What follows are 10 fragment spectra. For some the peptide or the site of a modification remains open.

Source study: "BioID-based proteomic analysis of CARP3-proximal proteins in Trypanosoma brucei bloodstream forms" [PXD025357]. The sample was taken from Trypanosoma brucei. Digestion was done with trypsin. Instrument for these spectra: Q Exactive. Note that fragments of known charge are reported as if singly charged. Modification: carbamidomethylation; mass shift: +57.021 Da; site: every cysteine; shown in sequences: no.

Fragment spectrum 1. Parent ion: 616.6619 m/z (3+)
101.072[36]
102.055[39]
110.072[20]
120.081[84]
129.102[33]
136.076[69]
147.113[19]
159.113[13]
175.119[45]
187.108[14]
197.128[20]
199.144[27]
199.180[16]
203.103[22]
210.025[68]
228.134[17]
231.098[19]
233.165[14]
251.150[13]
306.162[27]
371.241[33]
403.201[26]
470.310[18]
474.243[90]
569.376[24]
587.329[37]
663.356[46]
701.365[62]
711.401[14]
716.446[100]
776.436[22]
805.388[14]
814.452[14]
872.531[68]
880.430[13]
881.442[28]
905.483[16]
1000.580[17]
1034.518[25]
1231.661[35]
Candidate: LHQQGVLEELNLANNR
Confidence: secure
Peak identities: [(101.072, "Q immonium"), (102.055, "E immonium"), (110.072, "H immonium"), (175.119, "y1"), (251.150, "b2"), (403.201, "y3"), (474.243, "y4"), (587.329, "y5"), (663.356, "b6"), (701.365, "y6"), (776.436, "b7"), (814.452, "y7"), (905.483, "b8"), (1034.518, "b9")]

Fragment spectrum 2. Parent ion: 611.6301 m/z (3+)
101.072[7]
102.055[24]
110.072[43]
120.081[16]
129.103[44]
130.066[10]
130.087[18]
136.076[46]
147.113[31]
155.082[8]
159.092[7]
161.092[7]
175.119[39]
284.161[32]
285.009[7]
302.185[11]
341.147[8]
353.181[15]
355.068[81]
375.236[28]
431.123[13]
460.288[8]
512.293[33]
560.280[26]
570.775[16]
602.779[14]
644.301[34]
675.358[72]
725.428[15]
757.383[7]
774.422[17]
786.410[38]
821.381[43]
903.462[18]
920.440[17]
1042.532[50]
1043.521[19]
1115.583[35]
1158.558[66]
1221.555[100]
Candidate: RTQEEINSYDSVYTK
Confidence: uncertain
Peak identities: [(101.072, "Q immonium"), (102.055, "E immonium"), (129.103, "y1-H2O"), (130.087, "y1-NH3"), (136.076, "Y immonium"), (147.113, "y1"), (644.301, "b5"), (757.383, "b6")]

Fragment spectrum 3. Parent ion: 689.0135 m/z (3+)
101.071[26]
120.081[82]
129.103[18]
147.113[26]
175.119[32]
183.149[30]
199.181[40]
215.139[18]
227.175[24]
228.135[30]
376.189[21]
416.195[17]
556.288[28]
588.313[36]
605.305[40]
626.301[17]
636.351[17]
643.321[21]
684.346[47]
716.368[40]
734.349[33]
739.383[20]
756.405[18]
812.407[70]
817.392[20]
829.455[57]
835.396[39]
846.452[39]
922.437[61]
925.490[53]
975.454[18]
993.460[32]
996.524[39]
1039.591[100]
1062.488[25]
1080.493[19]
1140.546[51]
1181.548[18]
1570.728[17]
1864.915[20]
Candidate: GERPPVGNDFALQQFFSR
Confidence: probable
Peak identities: [(101.071, "Q immonium"), (120.081, "F immonium"), (175.119, "y1"), (556.288, "y4"), (636.351, "b6"), (684.346, "y5"), (812.407, "y6"), (922.437, "b9"), (925.490, "y7"), (996.524, "y8"), (1140.546, "b11")]

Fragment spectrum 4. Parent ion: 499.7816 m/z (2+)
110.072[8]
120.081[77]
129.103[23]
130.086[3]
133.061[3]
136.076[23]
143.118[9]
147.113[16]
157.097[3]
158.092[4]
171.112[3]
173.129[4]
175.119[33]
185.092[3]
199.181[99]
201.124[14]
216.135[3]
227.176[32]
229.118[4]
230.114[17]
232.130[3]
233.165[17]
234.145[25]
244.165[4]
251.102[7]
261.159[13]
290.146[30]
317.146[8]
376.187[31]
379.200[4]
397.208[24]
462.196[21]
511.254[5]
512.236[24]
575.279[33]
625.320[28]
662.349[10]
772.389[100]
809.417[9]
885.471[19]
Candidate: LLFLDYSK
Confidence: secure
Peak identities: [(120.081, "F immonium"), (129.103, "y1-H2O"), (130.086, "y1-NH3"), (136.076, "Y immonium"), (147.113, "y1"), (199.181, "a2"), (201.124, "internal LD-CO"), (216.135, "y2-H2O"), (227.176, "b2"), (229.118, "internal LD"), (233.165, "internal LF-CO"), (234.145, "y2"), (251.102, "internal YS"), (261.159, "internal LF"), (376.187, "internal FLD"), (379.200, "y3-H2O"), (397.208, "y3"), (512.236, "y4"), (625.320, "y5"), (772.389, "y6"), (885.471, "y7")]

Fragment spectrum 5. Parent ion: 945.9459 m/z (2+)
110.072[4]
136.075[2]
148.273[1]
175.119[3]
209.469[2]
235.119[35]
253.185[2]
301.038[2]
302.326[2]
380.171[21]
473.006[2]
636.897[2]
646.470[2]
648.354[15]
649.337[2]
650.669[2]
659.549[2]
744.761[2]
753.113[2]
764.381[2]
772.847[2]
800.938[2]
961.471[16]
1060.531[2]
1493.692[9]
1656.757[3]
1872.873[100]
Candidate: HPYMTSNVPTDTLCVR
Confidence: probable
Peak identities: [(110.072, "H immonium"), (136.075, "Y immonium"), (175.119, "y1"), (235.119, "b2"), (380.171, "b3-H2O"), (648.354, "y5"), (961.471, "y8"), (1060.531, "y9"), (1493.692, "y13"), (1656.757, "y14")]

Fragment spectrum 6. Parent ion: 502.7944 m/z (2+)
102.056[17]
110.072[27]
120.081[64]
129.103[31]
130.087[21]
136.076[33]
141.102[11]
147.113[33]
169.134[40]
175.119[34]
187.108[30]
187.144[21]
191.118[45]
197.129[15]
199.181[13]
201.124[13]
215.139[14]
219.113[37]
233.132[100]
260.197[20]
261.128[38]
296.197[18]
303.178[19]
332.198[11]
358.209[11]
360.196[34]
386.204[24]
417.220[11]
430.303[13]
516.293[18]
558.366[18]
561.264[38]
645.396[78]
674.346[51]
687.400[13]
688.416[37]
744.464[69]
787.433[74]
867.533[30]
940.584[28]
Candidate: M[+15.9949]LVSGAGLIK
Confidence: secure
Peak identities: [(129.103, "y1-H2O"), (130.087, "y1-NH3"), (147.113, "y1"), (197.129, "b2-CH4SO"), (233.132, "a2"), (260.197, "y2"), (261.128, "b2"), (296.197, "b3-CH4SO"), (332.198, "a3"), (360.196, "b3"), (430.303, "y4"), (558.366, "y6"), (645.396, "y7"), (744.464, "y8")]

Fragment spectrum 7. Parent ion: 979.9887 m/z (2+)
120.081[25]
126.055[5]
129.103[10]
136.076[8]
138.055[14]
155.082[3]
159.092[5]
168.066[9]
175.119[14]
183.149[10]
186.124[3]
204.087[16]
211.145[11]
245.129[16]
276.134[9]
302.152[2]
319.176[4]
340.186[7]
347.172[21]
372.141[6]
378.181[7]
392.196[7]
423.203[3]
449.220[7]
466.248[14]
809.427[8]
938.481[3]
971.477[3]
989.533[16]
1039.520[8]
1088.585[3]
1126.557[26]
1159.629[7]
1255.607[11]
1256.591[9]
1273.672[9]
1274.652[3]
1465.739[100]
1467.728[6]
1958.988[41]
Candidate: AAFGFPLESTEMQVYLR
Confidence: secure
Peak identities: [(120.081, "F immonium"), (136.076, "Y immonium"), (175.119, "y1"), (183.149, "internal PL-CO"), (211.145, "internal PL"), (245.129, "internal FP"), (276.134, "internal AFG"), (302.152, "internal GFP"), (319.176, "a4"), (340.186, "internal PLE"), (347.172, "b4"), (423.203, "internal AFGF"), (449.220, "internal FGFP"), (809.427, "y6"), (938.481, "y7"), (971.477, "p-NH3++"), (1039.520, "y8"), (1126.557, "y9"), (1255.607, "y10"), (1465.739, "y12")]

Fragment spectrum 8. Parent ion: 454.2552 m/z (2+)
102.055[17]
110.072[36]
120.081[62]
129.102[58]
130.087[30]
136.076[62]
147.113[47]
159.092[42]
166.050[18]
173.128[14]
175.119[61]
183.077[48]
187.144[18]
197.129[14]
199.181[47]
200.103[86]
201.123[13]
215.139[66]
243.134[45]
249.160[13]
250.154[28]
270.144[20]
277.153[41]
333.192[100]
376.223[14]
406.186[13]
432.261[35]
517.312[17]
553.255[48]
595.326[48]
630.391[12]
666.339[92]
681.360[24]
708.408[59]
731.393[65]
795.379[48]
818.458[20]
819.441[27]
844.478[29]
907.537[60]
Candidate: AQIYVWK
Confidence: secure
Peak identities: [(129.102, "y1-H2O"), (130.087, "y1-NH3"), (136.076, "Y immonium"), (147.113, "y1"), (159.092, "W immonium"), (183.077, "b2-NH3"), (200.103, "b2"), (333.192, "y2"), (376.223, "internal IYV"), (432.261, "y3"), (595.326, "y4"), (708.408, "y5"), (819.441, "y6-NH3")]

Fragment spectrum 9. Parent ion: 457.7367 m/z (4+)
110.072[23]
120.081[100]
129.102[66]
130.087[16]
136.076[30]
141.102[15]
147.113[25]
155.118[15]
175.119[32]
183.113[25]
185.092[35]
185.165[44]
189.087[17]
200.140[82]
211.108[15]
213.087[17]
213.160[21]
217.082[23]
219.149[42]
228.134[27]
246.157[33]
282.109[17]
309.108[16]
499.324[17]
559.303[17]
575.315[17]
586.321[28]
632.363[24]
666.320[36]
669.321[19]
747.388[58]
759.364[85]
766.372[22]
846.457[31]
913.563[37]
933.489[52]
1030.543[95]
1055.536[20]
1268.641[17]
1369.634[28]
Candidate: LVFVTEDHKPTAGEER
Confidence: probable
Peak identities: [(110.072, "H immonium"), (120.081, "F immonium"), (175.119, "y1"), (185.165, "a2"), (213.160, "b2"), (759.364, "y7"), (1369.634, "y12")]

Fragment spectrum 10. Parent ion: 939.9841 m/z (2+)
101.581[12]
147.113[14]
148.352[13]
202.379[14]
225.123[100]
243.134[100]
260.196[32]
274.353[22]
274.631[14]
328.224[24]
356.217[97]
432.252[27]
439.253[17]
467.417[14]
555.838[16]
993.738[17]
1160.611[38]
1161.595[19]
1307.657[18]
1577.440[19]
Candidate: [+42.0106]-SLITDFPFHAYLGDLK
Confidence: probable
Peak identities: [(147.113, "y1"), (225.123, "b2-H2O"), (243.134, "b2"), (260.196, "y2"), (328.224, "a3"), (356.217, "b3"), (439.253, "b4-H2O"), (1160.611, "y10")]